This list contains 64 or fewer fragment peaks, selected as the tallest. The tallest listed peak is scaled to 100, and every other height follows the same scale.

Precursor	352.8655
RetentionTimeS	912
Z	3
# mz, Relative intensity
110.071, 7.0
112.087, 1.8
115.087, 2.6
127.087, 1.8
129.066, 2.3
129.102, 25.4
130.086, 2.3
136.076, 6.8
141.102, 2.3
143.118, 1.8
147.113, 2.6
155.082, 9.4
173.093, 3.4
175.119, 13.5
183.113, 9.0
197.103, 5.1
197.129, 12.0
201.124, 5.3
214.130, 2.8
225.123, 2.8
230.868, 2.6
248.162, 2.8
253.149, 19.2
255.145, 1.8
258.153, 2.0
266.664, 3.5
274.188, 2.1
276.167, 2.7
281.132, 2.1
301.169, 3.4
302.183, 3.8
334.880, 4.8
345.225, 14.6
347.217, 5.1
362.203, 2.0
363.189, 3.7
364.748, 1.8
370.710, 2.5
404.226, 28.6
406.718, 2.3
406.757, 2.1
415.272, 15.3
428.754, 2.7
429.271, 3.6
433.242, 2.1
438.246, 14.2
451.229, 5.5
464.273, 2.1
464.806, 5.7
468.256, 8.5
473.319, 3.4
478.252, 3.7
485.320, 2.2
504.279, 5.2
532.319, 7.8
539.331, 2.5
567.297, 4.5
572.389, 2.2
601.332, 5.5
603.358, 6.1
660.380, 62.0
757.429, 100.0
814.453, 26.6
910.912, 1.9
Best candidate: EAVPGAKGATR, 99%
Mods: none
Formula: C44H77N15O15
Monoisotopic mass: 1055.5724 Da
Intensity explained: 55%
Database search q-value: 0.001
Protein match: SHC-transforming protein 1 (SHC1, P29353)
Location: 197-207
Organism: Homo sapiens
Observed mass: 1055.575 Da
Stretches of unproven order: G8-A9
Fragment matches:
- 757.429: y8
- 660.380: y7
- 404.226: y4
- 253.149: y8^3
- 175.119: y1
- 197.129: internal VP
- 155.082: internal PG
- 532.319: y5
- 603.358: y6
- 302.183: y6^2
- 266.664: y5^2
- 173.093: a2
- 428.754: y9^2
- 276.167: y2
- 370.710: y8-NH3^2
- 129.066: internal GA
- 464.273: y10^2
- 258.153: y2-H2O
- 127.087: internal PG-CO
- 112.087: imm R-NH3

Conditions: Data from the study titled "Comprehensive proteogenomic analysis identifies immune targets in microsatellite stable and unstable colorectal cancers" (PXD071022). This one is from Homo sapiens. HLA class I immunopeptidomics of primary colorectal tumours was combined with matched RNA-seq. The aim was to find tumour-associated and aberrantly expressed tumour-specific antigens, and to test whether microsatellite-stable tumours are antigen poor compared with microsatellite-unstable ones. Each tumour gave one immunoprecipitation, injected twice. Experimental condition: material: primary tumor tissue (colon); clinical group: colorectal adenocarcinoma; extract: HLA class I peptides (W6/32 immunoprecipitation). No protease step here; the peptides were measured undigested. Instrument of acquisition: Orbitrap Ascend.